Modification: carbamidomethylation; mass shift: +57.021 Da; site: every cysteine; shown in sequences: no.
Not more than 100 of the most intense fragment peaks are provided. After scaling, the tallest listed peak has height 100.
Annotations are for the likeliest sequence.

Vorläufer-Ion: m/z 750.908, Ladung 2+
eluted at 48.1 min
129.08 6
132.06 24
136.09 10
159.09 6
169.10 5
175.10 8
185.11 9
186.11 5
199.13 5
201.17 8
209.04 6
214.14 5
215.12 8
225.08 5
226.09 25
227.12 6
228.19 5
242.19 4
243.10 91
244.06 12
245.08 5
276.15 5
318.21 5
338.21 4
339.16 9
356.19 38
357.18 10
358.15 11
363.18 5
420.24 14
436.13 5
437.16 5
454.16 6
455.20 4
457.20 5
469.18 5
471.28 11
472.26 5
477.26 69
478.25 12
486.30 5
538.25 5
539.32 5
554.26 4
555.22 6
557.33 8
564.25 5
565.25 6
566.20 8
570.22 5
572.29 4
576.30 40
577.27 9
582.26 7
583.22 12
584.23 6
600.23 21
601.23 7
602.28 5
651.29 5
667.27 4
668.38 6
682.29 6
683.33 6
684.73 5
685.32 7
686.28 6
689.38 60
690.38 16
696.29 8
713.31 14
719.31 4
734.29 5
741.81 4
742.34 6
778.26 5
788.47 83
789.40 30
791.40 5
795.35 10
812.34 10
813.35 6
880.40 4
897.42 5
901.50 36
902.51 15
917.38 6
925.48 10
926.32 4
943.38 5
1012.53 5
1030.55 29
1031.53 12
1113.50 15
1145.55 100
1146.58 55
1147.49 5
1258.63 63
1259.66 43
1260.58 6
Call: no peptide assigned
Precursor neutral mass: 1499.801 Da

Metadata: Proteolytic enzyme: trypsin. Instrument: Orbitrap Fusion. Fragment tolerance: 0.5 m/z.